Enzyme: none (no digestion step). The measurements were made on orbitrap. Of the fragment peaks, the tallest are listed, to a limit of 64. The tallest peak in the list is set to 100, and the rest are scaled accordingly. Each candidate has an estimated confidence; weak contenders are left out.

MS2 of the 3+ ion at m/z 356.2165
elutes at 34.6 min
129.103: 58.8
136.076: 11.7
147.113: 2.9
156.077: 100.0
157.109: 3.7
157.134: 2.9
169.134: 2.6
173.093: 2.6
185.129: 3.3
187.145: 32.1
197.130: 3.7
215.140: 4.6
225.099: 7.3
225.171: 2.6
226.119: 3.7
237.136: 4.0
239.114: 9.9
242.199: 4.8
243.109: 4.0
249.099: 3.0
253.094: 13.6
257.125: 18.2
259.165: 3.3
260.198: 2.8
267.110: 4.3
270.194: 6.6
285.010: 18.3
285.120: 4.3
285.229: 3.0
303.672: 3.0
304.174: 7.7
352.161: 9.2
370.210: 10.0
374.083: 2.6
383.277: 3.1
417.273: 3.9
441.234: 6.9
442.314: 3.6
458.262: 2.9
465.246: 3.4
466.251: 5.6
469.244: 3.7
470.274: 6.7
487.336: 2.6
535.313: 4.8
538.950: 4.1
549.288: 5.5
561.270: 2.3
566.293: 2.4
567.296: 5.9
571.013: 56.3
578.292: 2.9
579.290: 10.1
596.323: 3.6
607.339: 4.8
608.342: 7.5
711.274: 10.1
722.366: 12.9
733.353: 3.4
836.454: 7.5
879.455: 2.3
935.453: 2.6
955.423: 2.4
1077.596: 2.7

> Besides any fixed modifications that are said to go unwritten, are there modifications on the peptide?
No, there is none to report.

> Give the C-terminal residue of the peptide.
Histidine, written H.

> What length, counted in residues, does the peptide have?
Residues: 9.

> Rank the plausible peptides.
RILSKALEH
How sure: confident

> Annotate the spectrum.
y1+ = 156.077, y4-H2O++ = 226.119, a2+ = 242.199, y2-H2O+ = 267.110, b2+ = 270.194, y2+ = 285.120, b3+ = 383.277, y4+ = 469.244

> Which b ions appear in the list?
b2 and b3.

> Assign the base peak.
Peak at m/z 156.077, assigned y1+: the last residue (H), charge 1+.

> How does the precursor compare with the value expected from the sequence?
Error -1.7 ppm vs. calculated m/z 356.2171.